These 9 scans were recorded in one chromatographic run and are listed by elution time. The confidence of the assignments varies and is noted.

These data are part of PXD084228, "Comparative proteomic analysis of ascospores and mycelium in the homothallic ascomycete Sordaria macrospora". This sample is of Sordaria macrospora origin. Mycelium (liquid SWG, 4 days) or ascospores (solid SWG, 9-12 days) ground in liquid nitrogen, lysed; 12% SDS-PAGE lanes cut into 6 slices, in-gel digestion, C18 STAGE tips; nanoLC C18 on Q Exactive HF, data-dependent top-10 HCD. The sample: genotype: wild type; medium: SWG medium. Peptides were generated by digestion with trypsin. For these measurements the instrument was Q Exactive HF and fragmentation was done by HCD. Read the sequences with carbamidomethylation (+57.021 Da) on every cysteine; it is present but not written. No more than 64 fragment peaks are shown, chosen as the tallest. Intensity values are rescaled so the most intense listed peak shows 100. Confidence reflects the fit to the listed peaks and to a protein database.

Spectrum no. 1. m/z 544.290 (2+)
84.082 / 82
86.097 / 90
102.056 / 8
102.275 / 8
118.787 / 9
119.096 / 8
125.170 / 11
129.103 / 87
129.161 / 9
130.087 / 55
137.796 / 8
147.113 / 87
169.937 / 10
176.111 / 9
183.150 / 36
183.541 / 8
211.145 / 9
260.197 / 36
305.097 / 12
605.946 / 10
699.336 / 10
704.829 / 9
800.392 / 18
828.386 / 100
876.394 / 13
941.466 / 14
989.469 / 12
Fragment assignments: -
Assignment: unknown

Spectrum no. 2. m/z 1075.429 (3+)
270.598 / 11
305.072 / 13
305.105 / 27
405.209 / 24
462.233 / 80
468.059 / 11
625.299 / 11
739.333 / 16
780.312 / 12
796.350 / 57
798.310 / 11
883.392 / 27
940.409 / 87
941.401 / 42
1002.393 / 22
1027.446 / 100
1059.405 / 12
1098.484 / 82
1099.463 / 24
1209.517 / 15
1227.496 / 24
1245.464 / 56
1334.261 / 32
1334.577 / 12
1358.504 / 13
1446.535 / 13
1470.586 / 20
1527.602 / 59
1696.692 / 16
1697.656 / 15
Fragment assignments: -
Assignment: no peptide assigned

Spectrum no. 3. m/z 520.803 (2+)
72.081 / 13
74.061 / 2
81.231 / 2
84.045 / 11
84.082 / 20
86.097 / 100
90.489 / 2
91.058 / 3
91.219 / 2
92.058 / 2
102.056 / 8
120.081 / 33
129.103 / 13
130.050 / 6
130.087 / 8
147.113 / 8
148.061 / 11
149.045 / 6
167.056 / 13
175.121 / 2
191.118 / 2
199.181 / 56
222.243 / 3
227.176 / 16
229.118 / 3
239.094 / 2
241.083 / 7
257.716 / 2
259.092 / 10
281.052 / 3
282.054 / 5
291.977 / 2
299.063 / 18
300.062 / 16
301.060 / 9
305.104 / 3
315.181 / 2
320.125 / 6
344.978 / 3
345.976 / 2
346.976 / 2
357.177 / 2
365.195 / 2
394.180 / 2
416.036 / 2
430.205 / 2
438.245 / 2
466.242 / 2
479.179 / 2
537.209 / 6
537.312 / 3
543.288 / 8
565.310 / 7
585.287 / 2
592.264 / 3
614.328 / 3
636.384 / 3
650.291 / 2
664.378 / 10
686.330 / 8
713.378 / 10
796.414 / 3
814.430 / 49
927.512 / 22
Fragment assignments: -
Assignment: unassigned

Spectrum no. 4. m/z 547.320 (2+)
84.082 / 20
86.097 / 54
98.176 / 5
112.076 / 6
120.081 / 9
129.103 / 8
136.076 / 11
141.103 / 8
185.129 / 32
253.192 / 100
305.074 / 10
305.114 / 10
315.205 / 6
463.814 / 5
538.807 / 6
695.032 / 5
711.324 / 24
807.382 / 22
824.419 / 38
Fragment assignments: -
Assignment: not identified

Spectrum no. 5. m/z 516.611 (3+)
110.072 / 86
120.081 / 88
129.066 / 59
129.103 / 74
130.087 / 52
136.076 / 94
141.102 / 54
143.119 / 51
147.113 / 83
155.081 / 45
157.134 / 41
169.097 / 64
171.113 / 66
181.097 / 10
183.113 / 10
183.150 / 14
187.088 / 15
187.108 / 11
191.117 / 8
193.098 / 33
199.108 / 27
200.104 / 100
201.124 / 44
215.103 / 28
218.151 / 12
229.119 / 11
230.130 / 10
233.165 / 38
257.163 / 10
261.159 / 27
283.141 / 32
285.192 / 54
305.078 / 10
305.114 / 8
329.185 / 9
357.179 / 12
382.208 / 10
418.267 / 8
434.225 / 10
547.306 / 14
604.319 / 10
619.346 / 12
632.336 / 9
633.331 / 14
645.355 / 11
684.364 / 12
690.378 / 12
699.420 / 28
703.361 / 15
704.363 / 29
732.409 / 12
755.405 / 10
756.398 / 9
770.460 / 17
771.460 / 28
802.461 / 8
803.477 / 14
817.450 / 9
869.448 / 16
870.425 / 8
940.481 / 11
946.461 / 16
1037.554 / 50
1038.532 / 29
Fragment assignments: y1 (147.11), y4 (434.23), y5 (547.31), y6 (684.36), y7 (755.41), y8 (869.45), y9 (940.48), y10 (1037.55), b2 (129.07), b3 (200.10), y1-H2O (129.10), y1-NH3 (130.09), internal PAN (283.14), internal PANAHL (604.32), imm. H (110.07)
Assignment: AGAIPTPANAHLGTEK (prob. 99%)
Formula: C67H110N20O22; Calculated monoisotopic mass: 1546.8104 Da; Matched intensity: 34%; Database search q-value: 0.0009; Source protein: Uncharacterized protein (SMACR_04724, A0A8S8ZL00); Position in protein: 20-35

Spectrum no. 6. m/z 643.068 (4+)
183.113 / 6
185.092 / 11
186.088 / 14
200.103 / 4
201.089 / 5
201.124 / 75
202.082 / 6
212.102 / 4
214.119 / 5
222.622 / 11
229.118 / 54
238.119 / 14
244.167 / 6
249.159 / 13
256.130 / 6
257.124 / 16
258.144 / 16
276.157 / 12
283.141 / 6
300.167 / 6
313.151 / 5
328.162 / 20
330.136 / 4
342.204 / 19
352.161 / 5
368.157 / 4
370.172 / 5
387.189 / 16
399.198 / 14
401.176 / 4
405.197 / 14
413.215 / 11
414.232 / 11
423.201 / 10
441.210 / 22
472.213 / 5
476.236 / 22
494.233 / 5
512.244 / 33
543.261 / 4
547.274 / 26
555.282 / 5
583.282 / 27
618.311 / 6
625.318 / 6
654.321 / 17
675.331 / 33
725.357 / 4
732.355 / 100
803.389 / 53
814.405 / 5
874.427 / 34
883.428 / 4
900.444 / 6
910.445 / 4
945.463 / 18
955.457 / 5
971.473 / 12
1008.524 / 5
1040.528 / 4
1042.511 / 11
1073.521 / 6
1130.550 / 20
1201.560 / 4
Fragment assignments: y2 (276.16), y3 (405.20), y4 (476.24), y5 (547.27), y6 (618.31), y7 (675.33), y8 (732.36), y9 (803.39), y10 (874.43), y11 (945.46), y13 (1073.52), y14 (1130.55), b2 (229.12), b3 (342.20), b10 (900.44), b11 (971.47), b12 (1042.51), y2-H2O (258.14), y3-H2O (387.19), y25-H2O^2 (955.46), b6-NH3 (625.32), b10-NH3 (883.43), a2 (201.12), internal PS (185.09), internal GGA (186.09), internal GAA (200.10), internal AE (201.09), internal SN (202.08), internal NV (214.12), internal APS-H2O (238.12), internal APS (256.13), internal GGAA (257.12), internal PSAG (313.15), internal PSAGG (370.17), internal LSNV (414.23), internal PSAGGA (441.21)
Assignment: DLLSNVGSGGAAAAPSAGGAAAAGGAAAEEK (prob. 99%)
Formula: C105H173N33O42; Calculated monoisotopic mass: 2568.2416 Da; Matched intensity: 74%; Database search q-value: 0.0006; Source protein: Large ribosomal subunit protein P1 (SMACR_05520, A0A8S8ZTY9); Position in protein: 58-88

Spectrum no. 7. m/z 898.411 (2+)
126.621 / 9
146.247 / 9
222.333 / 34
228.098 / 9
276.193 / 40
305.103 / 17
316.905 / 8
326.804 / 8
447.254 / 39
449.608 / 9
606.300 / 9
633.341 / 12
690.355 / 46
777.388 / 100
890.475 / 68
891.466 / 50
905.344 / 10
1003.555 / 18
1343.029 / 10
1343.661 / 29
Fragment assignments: -
Assignment: not identified

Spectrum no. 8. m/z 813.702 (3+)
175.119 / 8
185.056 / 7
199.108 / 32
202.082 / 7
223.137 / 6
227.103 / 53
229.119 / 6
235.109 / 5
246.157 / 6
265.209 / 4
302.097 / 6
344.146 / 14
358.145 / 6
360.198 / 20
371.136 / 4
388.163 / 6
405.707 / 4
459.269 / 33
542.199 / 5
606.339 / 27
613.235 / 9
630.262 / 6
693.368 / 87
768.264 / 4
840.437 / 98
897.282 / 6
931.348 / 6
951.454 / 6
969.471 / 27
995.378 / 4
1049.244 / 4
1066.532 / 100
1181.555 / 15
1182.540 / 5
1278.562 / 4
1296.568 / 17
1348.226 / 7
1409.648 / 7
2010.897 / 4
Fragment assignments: y1 (175.12), y2 (246.16), y3 (360.20), y4 (459.27), y5 (606.34), y6 (693.37), y7 (840.44), y8 (969.47), y9 (1066.53), y10 (1181.56), y11 (1296.57), y12 (1409.65), b2 (202.08), b3 (388.16), b6 (630.26), b9 (931.35), y8-H2O (951.45), y11-H2O (1278.56), b2-NH3 (185.06), b3-NH3 (371.14), b5-NH3 (542.20), b6-NH3 (613.24), internal PE-CO (199.11), internal PE (227.10), internal EV (229.12), internal FS (235.11), internal GDE (302.10), internal DEV (344.15)
Assignment: SNWGNAGDEVLDDPEFSFVNAR (prob. 99%)
Formula: C106H151N29O38; Calculated monoisotopic mass: 2438.0775 Da; Matched intensity: 92%; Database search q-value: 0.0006; Source protein: Hyaluronan/mRNA-binding protein domain-containing protein (SMACR_05573, A0A8S8ZAA4); Position in protein: 52-73

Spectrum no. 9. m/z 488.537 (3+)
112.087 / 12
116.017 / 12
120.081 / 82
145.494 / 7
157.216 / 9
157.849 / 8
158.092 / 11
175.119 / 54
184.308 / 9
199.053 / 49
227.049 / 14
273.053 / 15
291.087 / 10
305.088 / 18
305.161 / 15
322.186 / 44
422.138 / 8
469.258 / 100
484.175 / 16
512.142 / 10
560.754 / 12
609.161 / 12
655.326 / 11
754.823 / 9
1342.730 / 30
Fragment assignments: -
Assignment: unassigned